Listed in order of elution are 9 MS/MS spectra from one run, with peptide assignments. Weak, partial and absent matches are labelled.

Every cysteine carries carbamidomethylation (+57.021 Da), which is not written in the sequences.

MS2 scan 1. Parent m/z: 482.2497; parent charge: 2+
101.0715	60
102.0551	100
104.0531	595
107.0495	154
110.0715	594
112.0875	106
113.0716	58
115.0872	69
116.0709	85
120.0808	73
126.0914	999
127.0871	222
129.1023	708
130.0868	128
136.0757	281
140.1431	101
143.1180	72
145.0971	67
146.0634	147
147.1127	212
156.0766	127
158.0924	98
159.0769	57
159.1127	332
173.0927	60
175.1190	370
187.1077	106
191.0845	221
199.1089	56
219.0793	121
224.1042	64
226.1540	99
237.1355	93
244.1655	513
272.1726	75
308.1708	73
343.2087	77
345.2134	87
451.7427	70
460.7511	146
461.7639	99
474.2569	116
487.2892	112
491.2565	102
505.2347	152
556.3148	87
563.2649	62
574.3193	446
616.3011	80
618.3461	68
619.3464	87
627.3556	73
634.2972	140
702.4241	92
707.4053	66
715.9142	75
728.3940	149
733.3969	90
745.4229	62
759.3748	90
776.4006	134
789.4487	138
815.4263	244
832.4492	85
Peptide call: MSK[Acetyl]SAATPK selected as M+1
Assignment confidence: very likely, 90%
Matched peaks:
101.0715	60	unknown
102.0551	100	unknown
104.0531	595	immonium M
107.0495	154	unknown
110.0715	594	unknown
112.0875	106	unknown
113.0716	58	unknown
115.0872	69	unknown
116.0709	85	unknown
120.0808	73	unknown
126.0914	999	immonium K(ac)-NH3
127.0871	222	unknown
129.1023	708	y1-H2O
130.0868	128	y1-NH3
136.0757	281	unknown
140.1431	101	unknown
143.1180	72	immonium K(ac)
145.0971	67	unknown
146.0634	147	unknown
147.1127	212	y1
156.0766	127	unknown
158.0924	98	unknown
159.0769	57	unknown
159.1127	332	unknown
173.0927	60	unknown
175.1190	370	unknown
187.1077	106	unknown
191.0845	221	a2
199.1089	56	unknown
219.0793	121	b2
224.1042	64	unknown
226.1540	99	y2-H2O
237.1355	93	unknown
244.1655	513	y2
272.1726	75	unknown
308.1708	73	unknown
343.2087	77	unknown
345.2134	87	y3
451.7427	70	unknown
460.7511	146	unknown
461.7639	99	unknown
474.2569	116	unknown
487.2892	112	y5
491.2565	102	unknown
505.2347	152	unknown
556.3148	87	unknown
563.2649	62	unknown
574.3193	446	y6
616.3011	80	unknown
618.3461	68	unknown
619.3464	87	unknown
627.3556	73	unknown
634.2972	140	unknown
702.4241	92	unknown
707.4053	66	unknown
715.9142	75	unknown
728.3940	149	unknown
733.3969	90	unknown
745.4229	62	unknown
759.3748	90	unknown
776.4006	134	unknown
789.4487	138	unknown
815.4263	244	unknown
832.4492	85	unknown

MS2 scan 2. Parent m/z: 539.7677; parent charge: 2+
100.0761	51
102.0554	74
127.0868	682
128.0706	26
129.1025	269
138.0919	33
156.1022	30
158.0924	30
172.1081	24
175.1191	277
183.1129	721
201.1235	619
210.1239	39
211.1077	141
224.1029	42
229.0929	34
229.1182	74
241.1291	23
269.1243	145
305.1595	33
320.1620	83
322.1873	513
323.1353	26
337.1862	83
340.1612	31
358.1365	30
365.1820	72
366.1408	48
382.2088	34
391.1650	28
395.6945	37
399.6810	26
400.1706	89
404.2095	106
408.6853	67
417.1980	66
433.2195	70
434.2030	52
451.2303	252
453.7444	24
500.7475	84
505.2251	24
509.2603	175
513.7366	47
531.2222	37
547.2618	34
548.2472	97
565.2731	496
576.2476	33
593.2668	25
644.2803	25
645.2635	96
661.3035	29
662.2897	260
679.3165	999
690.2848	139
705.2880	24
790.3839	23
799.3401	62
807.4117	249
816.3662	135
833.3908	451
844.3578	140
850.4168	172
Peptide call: EVK[Acetyl]NNEFR selected as M+1
Assignment confidence: very likely, 85%
Lower-ranked matches: something unlisted, long shot, 15%
Matched peaks:
100.0761	51	unknown
102.0554	74	a1
127.0868	682	unknown
128.0706	26	unknown
129.1025	269	unknown
138.0919	33	unknown
156.1022	30	unknown
158.0924	30	y1-NH3
172.1081	24	unknown
175.1191	277	y1
183.1129	721	unknown
201.1235	619	a2
210.1239	39	unknown
211.1077	141	b2-H2O
224.1029	42	unknown
229.0929	34	NN internal
229.1182	74	b2
241.1291	23	unknown
269.1243	145	unknown
305.1595	33	y2-NH3
320.1620	83	unknown
322.1873	513	y2
323.1353	26	unknown
337.1862	83	unknown
340.1612	31	y5²⁺
358.1365	30	NNE internal
365.1820	72	unknown
366.1408	48	unknown
382.2088	34	unknown
391.1650	28	unknown
395.6945	37	unknown
399.6810	26	unknown
400.1706	89	unknown
404.2095	106	unknown
408.6853	67	unknown
417.1980	66	unknown
433.2195	70	y3-H2O
434.2030	52	y3-NH3
451.2303	252	y3
453.7444	24	unknown
500.7475	84	unknown
505.2251	24	unknown
509.2603	175	unknown
513.7366	47	unknown
531.2222	37	unknown
547.2618	34	y4-H2O
548.2472	97	y4-NH3
565.2731	496	y4
576.2476	33	unknown
593.2668	25	unknown
644.2803	25	unknown
645.2635	96	unknown
661.3035	29	y5-H2O
662.2897	260	y5-NH3
679.3165	999	y5
690.2848	139	unknown
705.2880	24	unknown
790.3839	23	unknown
799.3401	62	unknown
807.4117	249	unknown
816.3662	135	unknown
833.3908	451	unknown
844.3578	140	unknown
850.4168	172	unknown

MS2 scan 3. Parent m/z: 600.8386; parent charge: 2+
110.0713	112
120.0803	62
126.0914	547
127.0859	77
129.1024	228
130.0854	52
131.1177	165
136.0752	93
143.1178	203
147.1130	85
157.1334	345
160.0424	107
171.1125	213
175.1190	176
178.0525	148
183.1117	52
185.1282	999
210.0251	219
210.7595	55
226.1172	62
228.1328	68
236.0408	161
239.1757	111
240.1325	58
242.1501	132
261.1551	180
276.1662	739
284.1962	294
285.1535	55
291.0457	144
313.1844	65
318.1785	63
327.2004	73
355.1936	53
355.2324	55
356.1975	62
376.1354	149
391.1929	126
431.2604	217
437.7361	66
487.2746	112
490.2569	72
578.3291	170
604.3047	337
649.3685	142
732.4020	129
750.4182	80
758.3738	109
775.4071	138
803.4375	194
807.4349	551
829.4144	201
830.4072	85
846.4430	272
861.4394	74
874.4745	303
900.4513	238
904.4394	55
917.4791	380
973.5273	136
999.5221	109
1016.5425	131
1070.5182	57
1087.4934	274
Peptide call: IAVAAK[Carbamyl]NVDTR
Assignment confidence: very likely, 90%
Matched peaks:
110.0713	112	unknown
120.0803	62	unknown
126.0914	547	unknown
127.0859	77	unknown
129.1024	228	unknown
130.0854	52	unknown
131.1177	165	unknown
136.0752	93	unknown
143.1178	203	AV-CO internal
147.1130	85	unknown
157.1334	345	a2
160.0424	107	unknown
171.1125	213	AV internal
175.1190	176	y1
178.0525	148	unknown
183.1117	52	unknown
185.1282	999	b2
210.0251	219	unknown
210.7595	55	unknown
226.1172	62	unknown
228.1328	68	unknown
236.0408	161	unknown
239.1757	111	unknown
240.1325	58	unknown
242.1501	132	AVA internal
261.1551	180	unknown
276.1662	739	y2
284.1962	294	b3
285.1535	55	unknown
291.0457	144	unknown
313.1844	65	AVAA internal
318.1785	63	unknown
327.2004	73	unknown
355.1936	53	unknown
355.2324	55	b4
356.1975	62	unknown
376.1354	149	unknown
391.1929	126	y3
431.2604	217	unknown
437.7361	66	unknown
487.2746	112	unknown
490.2569	72	y4
578.3291	170	unknown
604.3047	337	y5
649.3685	142	unknown
732.4020	129	unknown
750.4182	80	unknown
758.3738	109	y6-NH3
775.4071	138	y6
803.4375	194	unknown
807.4349	551	unknown
829.4144	201	y7-NH3
830.4072	85	unknown
846.4430	272	y7
861.4394	74	unknown
874.4745	303	unknown
900.4513	238	y8-NH3
904.4394	55	unknown
917.4791	380	y8
973.5273	136	unknown
999.5221	109	y9-NH3
1016.5425	131	y9
1070.5182	57	unknown
1087.4934	274	unknown

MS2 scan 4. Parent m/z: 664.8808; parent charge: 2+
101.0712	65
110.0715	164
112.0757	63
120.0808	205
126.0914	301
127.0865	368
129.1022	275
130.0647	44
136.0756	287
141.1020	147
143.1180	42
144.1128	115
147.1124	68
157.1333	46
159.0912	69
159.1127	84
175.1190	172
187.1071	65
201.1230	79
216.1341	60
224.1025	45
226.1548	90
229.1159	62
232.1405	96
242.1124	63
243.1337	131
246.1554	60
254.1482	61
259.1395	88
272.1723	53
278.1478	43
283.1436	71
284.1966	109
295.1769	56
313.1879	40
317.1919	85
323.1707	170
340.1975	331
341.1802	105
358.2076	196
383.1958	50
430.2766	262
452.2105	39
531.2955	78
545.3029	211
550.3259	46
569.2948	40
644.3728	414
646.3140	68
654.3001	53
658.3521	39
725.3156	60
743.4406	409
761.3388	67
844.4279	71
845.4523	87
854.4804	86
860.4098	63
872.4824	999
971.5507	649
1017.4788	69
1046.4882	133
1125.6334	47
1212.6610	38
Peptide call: VSK[Acetyl]VEVVDLAAR selected as M+1
Assignment confidence: very likely, 90%
Matched peaks:
101.0712	65	unknown
110.0715	164	unknown
112.0757	63	unknown
120.0808	205	unknown
126.0914	301	immonium K(ac)-NH3
127.0865	368	unknown
129.1022	275	unknown
130.0647	44	unknown
136.0756	287	unknown
141.1020	147	unknown
143.1180	42	immonium K(ac)
144.1128	115	unknown
147.1124	68	unknown
157.1333	46	unknown
159.0912	69	unknown
159.1127	84	a2
175.1190	172	y1
187.1071	65	b2
201.1230	79	unknown
216.1341	60	unknown
224.1025	45	unknown
226.1548	90	unknown
229.1159	62	unknown
232.1405	96	unknown
242.1124	63	unknown
243.1337	131	unknown
246.1554	60	y2
254.1482	61	unknown
259.1395	88	unknown
272.1723	53	unknown
278.1478	43	unknown
283.1436	71	unknown
284.1966	109	unknown
295.1769	56	unknown
313.1879	40	unknown
317.1919	85	y3
323.1707	170	unknown
340.1975	331	unknown
341.1802	105	unknown
358.2076	196	unknown
383.1958	50	unknown
430.2766	262	y4
452.2105	39	unknown
531.2955	78	unknown
545.3029	211	y5
550.3259	46	unknown
569.2948	40	unknown
644.3728	414	y6
646.3140	68	unknown
654.3001	53	unknown
658.3521	39	unknown
725.3156	60	unknown
743.4406	409	y7
761.3388	67	unknown
844.4279	71	unknown
845.4523	87	unknown
854.4804	86	unknown
860.4098	63	unknown
872.4824	999	y8
971.5507	649	y9
1017.4788	69	unknown
1046.4882	133	unknown
1125.6334	47	unknown
1212.6610	38	unknown

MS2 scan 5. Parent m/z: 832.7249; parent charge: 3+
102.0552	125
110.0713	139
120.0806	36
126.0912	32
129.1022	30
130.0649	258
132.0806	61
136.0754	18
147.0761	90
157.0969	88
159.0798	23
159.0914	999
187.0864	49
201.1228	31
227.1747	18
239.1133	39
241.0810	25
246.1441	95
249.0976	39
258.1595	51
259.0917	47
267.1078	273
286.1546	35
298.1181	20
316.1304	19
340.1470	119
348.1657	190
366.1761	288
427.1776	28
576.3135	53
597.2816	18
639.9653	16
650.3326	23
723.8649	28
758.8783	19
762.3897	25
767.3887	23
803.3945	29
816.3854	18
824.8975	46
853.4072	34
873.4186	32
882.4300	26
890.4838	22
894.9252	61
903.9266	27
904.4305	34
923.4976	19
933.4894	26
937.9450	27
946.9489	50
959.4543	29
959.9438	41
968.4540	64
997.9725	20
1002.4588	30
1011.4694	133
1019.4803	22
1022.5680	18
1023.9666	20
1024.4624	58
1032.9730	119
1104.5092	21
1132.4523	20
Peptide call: HEVPIWK[Carbamyl]HQTFSDGTEEWVGA
Assignment confidence: very likely, 85%
Lower-ranked matches: something unlisted, long shot, 15%
Matched peaks:
102.0552	125	immonium E
110.0713	139	immonium H
120.0806	36	immonium F
126.0912	32	unknown
129.1022	30	VG-CO internal
130.0649	258	unknown
132.0806	61	unknown
136.0754	18	unknown
147.0761	90	y2
157.0969	88	VG internal
159.0798	23	unknown
159.0914	999	immonium W
187.0864	49	unknown
201.1228	31	unknown
227.1747	18	unknown
239.1133	39	a2
241.0810	25	EE-H2O internal
246.1441	95	y3
249.0976	39	b2-H2O
258.1595	51	WV-CO internal
259.0917	47	EE internal
267.1078	273	b2
286.1546	35	WV internal
298.1181	20	EW-H2O internal
316.1304	19	EW internal
340.1470	119	unknown
348.1657	190	b3-H2O
366.1761	288	b3
427.1776	28	unknown
576.3135	53	b5
597.2816	18	unknown
639.9653	16	unknown
650.3326	23	b10²⁺
723.8649	28	b11²⁺
758.8783	19	unknown
762.3897	25	b6
767.3887	23	b12²⁺
803.3945	29	unknown
816.3854	18	b13-NH3²⁺
824.8975	46	b13²⁺
853.4072	34	b14²⁺
873.4186	32	unknown
882.4300	26	unknown
890.4838	22	unknown
894.9252	61	b15-H2O²⁺
903.9266	27	b15²⁺
904.4305	34	b15²⁺+i
923.4976	19	unknown
933.4894	26	b7
937.9450	27	unknown
946.9489	50	unknown
959.4543	29	b16-H2O²⁺
959.9438	41	b16-NH3²⁺
968.4540	64	b16²⁺
997.9725	20	unknown
1002.4588	30	unknown
1011.4694	133	unknown
1019.4803	22	unknown
1022.5680	18	unknown
1023.9666	20	b17-H2O²⁺
1024.4624	58	b17-NH3²⁺
1032.9730	119	b17²⁺
1104.5092	21	unknown
1132.4523	20	unknown

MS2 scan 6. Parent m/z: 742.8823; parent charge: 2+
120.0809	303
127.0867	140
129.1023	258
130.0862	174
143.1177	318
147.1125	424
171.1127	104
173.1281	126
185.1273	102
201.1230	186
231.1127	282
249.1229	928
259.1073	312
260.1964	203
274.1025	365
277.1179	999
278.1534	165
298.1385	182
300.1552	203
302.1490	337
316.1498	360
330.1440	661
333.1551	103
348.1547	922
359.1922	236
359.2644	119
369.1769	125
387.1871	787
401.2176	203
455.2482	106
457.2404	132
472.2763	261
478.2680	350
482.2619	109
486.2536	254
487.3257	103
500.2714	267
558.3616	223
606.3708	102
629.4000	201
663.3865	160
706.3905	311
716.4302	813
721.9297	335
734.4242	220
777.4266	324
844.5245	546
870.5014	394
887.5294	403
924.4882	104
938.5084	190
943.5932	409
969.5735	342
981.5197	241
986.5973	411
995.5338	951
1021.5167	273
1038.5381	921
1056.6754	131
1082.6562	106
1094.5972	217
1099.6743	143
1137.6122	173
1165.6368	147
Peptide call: EFAVGGFAGK[Carbamyl]SLMK
Assignment confidence: very likely, 90%
Matched peaks:
120.0809	303	immonium F
127.0867	140	unknown
129.1023	258	y1-H2O
130.0862	174	y1-NH3
143.1177	318	unknown
147.1125	424	y1
171.1127	104	unknown
173.1281	126	unknown
185.1273	102	unknown
201.1230	186	unknown
231.1127	282	unknown
249.1229	928	a2
259.1073	312	b2-H2O
260.1964	203	unknown
274.1025	365	unknown
277.1179	999	b2
278.1534	165	y2
298.1385	182	unknown
300.1552	203	unknown
302.1490	337	unknown
316.1498	360	unknown
330.1440	661	b3-H2O
333.1551	103	GGFA internal
348.1547	922	b3
359.1922	236	unknown
359.2644	119	unknown
369.1769	125	unknown
387.1871	787	unknown
401.2176	203	unknown
455.2482	106	unknown
457.2404	132	unknown
472.2763	261	unknown
478.2680	350	y4
482.2619	109	y9-H2O²⁺
486.2536	254	unknown
487.3257	103	unknown
500.2714	267	unknown
558.3616	223	unknown
606.3708	102	unknown
629.4000	201	unknown
663.3865	160	unknown
706.3905	311	y6
716.4302	813	unknown
721.9297	335	unknown
734.4242	220	unknown
777.4266	324	y7
844.5245	546	unknown
870.5014	394	unknown
887.5294	403	unknown
924.4882	104	y8
938.5084	190	unknown
943.5932	409	unknown
969.5735	342	unknown
981.5197	241	y9
986.5973	411	unknown
995.5338	951	unknown
1021.5167	273	y10-NH3
1038.5381	921	y10
1056.6754	131	unknown
1082.6562	106	unknown
1094.5972	217	unknown
1099.6743	143	unknown
1137.6122	173	y11
1165.6368	147	unknown

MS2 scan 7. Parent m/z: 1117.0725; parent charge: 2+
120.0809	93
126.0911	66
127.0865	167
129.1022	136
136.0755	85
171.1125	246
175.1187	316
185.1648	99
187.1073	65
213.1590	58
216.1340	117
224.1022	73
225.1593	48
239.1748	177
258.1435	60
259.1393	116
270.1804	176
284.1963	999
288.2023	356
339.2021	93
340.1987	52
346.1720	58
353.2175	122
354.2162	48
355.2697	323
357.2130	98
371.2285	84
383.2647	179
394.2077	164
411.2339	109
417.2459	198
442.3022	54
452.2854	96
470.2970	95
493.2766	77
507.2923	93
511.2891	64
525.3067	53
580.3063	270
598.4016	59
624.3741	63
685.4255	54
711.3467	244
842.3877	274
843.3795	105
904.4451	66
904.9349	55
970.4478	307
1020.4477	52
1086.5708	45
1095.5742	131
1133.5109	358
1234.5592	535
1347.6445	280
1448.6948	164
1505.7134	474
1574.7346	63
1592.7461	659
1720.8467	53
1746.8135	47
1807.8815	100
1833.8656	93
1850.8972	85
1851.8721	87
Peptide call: IGLVSK[Acetyl]SGTLTYQMMYELR selected as M+1
Assignment confidence: near certain, 99%
Matched peaks:
120.0809	93	unknown
126.0911	66	immonium K(ac)-NH3
127.0865	167	unknown
129.1022	136	unknown
136.0755	85	immonium Y
171.1125	246	b2
175.1187	316	y1
185.1648	99	LV-CO internal
187.1073	65	VS internal
213.1590	58	LV internal
216.1340	117	unknown
224.1022	73	unknown
225.1593	48	unknown
239.1748	177	unknown
258.1435	60	SK[Acetyl] internal
259.1393	116	unknown
270.1804	176	GLV internal
284.1963	999	b3
288.2023	356	y2
339.2021	93	VSK[Acetyl]-H2O internal
340.1987	52	unknown
346.1720	58	unknown
353.2175	122	unknown
354.2162	48	unknown
355.2697	323	a4
357.2130	98	VSK[Acetyl] internal
371.2285	84	unknown
383.2647	179	b4
394.2077	164	unknown
411.2339	109	unknown
417.2459	198	y3
442.3022	54	a5
452.2854	96	b5-H2O
470.2970	95	b5
493.2766	77	unknown
507.2923	93	unknown
511.2891	64	unknown
525.3067	53	unknown
580.3063	270	y4
598.4016	59	unknown
624.3741	63	unknown
685.4255	54	unknown
711.3467	244	y5
842.3877	274	y6
843.3795	105	unknown
904.4451	66	unknown
904.9349	55	unknown
970.4478	307	y7
1020.4477	52	unknown
1086.5708	45	unknown
1095.5742	131	unknown
1133.5109	358	y8
1234.5592	535	y9
1347.6445	280	y10
1448.6948	164	y11
1505.7134	474	y12
1574.7346	63	y13-H2O
1592.7461	659	y13
1720.8467	53	unknown
1746.8135	47	unknown
1807.8815	100	unknown
1833.8656	93	unknown
1850.8972	85	unknown
1851.8721	87	unknown

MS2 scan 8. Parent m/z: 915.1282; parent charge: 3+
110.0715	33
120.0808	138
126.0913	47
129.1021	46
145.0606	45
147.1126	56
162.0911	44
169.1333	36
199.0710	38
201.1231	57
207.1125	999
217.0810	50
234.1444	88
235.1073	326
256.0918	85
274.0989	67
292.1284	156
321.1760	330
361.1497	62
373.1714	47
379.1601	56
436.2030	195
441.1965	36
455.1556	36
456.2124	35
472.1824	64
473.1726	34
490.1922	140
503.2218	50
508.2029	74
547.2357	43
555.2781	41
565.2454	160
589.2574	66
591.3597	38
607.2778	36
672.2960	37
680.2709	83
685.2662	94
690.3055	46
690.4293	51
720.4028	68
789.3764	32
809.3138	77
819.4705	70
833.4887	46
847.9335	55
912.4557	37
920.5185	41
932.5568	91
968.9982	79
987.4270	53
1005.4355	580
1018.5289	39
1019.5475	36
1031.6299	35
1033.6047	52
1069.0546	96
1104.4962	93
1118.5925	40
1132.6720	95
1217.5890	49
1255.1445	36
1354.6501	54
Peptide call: SFGSEVTVIEGLK[Carbamyl]HLVPVEDENSSK
Assignment confidence: likely, 80%
Lower-ranked matches: something unlisted, long shot, 20%
Matched peaks:
110.0715	33	immonium H
120.0808	138	immonium F
126.0913	47	unknown
129.1021	46	y1-H2O
145.0606	45	GS internal
147.1126	56	y1
162.0911	44	unknown
169.1333	36	unknown
199.0710	38	SE-H2O internal
201.1231	57	VT internal
207.1125	999	a2
217.0810	50	SE internal
234.1444	88	y2
235.1073	326	b2
256.0918	85	unknown
274.0989	67	unknown
292.1284	156	b3
321.1760	330	y3
361.1497	62	b4-H2O
373.1714	47	GSEV internal
379.1601	56	b4
436.2030	195	unknown
441.1965	36	PVED internal
455.1556	36	unknown
456.2124	35	unknown
472.1824	64	unknown
473.1726	34	unknown
490.1922	140	b5-H2O
503.2218	50	unknown
508.2029	74	b5
547.2357	43	y5-NH3
555.2781	41	unknown
565.2454	160	unknown
589.2574	66	b6-H2O
591.3597	38	unknown
607.2778	36	unknown
672.2960	37	unknown
680.2709	83	unknown
685.2662	94	unknown
690.3055	46	b7-H2O
690.4293	51	unknown
720.4028	68	unknown
789.3764	32	b8-H2O
809.3138	77	unknown
819.4705	70	unknown
833.4887	46	unknown
847.9335	55	y15²⁺
912.4557	37	y16²⁺
920.5185	41	unknown
932.5568	91	unknown
968.9982	79	y17²⁺
987.4270	53	y9-NH3
1005.4355	580	unknown
1018.5289	39	y18²⁺
1019.5475	36	unknown
1031.6299	35	unknown
1033.6047	52	unknown
1069.0546	96	y19²⁺
1104.4962	93	unknown
1118.5925	40	y20²⁺
1132.6720	95	unknown
1217.5890	49	unknown
1255.1445	36	y23²⁺
1354.6501	54	unknown

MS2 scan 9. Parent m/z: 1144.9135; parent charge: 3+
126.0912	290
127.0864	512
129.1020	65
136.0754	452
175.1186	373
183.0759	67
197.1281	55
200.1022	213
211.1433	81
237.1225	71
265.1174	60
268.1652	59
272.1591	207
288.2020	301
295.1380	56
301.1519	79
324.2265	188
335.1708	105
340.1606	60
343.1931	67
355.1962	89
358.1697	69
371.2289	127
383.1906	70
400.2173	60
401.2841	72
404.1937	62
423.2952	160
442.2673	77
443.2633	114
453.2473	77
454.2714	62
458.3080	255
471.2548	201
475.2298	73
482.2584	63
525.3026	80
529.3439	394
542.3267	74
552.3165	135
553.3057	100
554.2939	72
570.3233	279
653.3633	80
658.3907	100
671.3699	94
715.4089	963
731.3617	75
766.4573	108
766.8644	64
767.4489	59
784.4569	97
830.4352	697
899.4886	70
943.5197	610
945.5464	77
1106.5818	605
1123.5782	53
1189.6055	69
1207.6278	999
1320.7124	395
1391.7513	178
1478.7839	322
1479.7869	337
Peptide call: AQTGLVTLDSGYGN[Deamidated]TAAYK[Acetyl]SAITYLDGEAGILR
Assignment confidence: toss-up, 55%
Lower-ranked matches: AQTGLVTLDSGYGNTAAYK[Acetyl]SAITYLDGEAGILR selected as M+1, long shot, 35%
Matched peaks (first sequence):
126.0912	290	immonium K(ac)-NH3
127.0864	512	unknown
129.1020	65	unknown
136.0754	452	immonium Y
175.1186	373	y1
183.0759	67	b2-NH3
197.1281	55	unknown
200.1022	213	b2
211.1433	81	unknown
237.1225	71	TY-CO internal
265.1174	60	TY internal
268.1652	59	unknown
272.1591	207	TGL internal
288.2020	301	y2
295.1380	56	unknown
301.1519	79	b3
324.2265	188	unknown
335.1708	105	unknown
340.1606	60	b4-H2O
343.1931	67	unknown
355.1962	89	unknown
358.1697	69	b4
371.2289	127	TGLV internal
383.1906	70	unknown
400.2173	60	QTGL internal
401.2841	72	y3
404.1937	62	unknown
423.2952	160	unknown
442.2673	77	K[Acetyl]SAI internal
443.2633	114	a5
453.2473	77	b5-H2O
454.2714	62	unknown
458.3080	255	y4
471.2548	201	b5
475.2298	73	unknown
482.2584	63	unknown
525.3026	80	unknown
529.3439	394	y5
542.3267	74	a6
552.3165	135	b6-H2O
553.3057	100	unknown
554.2939	72	unknown
570.3233	279	b6
653.3633	80	b7-H2O
658.3907	100	y6
671.3699	94	b7
715.4089	963	y7
731.3617	75	unknown
766.4573	108	unknown
766.8644	64	unknown
767.4489	59	unknown
784.4569	97	b8
830.4352	697	y8
899.4886	70	b9
943.5197	610	y9
945.5464	77	unknown
1106.5818	605	y10
1123.5782	53	unknown
1189.6055	69	unknown
1207.6278	999	y11
1320.7124	395	y12
1391.7513	178	y13
1478.7839	322	y14
1479.7869	337	y14+i

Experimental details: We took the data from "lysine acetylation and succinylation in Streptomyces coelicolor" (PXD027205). Species sampled: Streptomyces coelicolor. Sample conditions: strain: M145; material: mycelium cells; medium: TSB with 50 mM glucose; time: log phase, 2 days. Protein digestion was performed with trypsin. These are HCD spectra acquired on Q Exactive HF-X.